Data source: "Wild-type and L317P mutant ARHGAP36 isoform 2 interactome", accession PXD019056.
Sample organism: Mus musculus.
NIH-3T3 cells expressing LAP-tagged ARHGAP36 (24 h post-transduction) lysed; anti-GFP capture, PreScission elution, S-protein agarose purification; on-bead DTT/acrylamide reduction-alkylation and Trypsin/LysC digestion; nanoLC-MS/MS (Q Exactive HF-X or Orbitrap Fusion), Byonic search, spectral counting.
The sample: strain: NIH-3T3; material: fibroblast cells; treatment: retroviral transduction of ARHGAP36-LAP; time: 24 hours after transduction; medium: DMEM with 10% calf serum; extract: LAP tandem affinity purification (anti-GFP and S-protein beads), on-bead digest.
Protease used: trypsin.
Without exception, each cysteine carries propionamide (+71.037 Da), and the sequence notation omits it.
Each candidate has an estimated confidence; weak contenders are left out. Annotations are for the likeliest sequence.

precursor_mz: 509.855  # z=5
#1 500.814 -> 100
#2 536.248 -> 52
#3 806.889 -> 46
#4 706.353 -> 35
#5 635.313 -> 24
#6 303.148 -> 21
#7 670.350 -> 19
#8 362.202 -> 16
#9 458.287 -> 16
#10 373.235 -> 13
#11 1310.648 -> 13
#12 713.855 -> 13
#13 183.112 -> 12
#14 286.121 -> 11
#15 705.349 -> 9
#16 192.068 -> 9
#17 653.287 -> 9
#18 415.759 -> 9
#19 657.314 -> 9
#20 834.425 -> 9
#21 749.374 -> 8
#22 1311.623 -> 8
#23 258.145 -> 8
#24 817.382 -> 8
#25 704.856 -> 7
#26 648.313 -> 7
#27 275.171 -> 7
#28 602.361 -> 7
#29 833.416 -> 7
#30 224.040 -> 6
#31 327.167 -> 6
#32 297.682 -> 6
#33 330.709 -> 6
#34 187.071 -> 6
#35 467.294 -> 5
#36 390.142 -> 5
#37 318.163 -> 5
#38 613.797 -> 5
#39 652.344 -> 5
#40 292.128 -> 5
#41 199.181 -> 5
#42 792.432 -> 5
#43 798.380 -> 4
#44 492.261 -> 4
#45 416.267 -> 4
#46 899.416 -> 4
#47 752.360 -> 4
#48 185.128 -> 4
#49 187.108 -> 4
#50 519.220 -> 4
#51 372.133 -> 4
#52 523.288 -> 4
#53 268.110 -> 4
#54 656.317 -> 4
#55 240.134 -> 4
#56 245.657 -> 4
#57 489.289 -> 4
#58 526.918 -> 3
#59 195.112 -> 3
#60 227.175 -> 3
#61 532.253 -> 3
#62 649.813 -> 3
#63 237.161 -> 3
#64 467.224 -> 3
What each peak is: 275.171: y2 +QK, 362.202: y3 +S, 536.248: y4 +C, 635.313: y5 +V, 318.163: y5^2, 706.353: y6 +A, 834.425: y7 +Q, 303.148: b2 +CK, 613.797: b10^2, 657.314: b11^2 +S, 713.855: b12^2 +L, 749.374: b13^2 +A, 806.889: b14^2 +D, 258.145: y2-17, 519.220: y4-17, 817.382: y7-17, 286.121: b2-17, 648.313: b11-18^2, 704.856: b12-18^2, 705.349: b12-17^2, 798.380: b14-17^2, 185.128: internal-LA, 187.071: internal-AD, 372.133: internal-CSQ-18, 390.142: internal-CSQ, 467.224: internal-HESL
Putative peptide: CKPVNTFVHESLADVQAVCSQK
Confidence in the match: 0.99
Mods: only the fixed ones; Calculated monoisotopic mass: 2544.2465 Da; Source protein: Ribonuclease pancreatic (RNASE1, P61823); Position in protein: 66-87; Organism: Bos taurus; Residues the ladder does not order: C1-K2, P3-E10, Q21-K22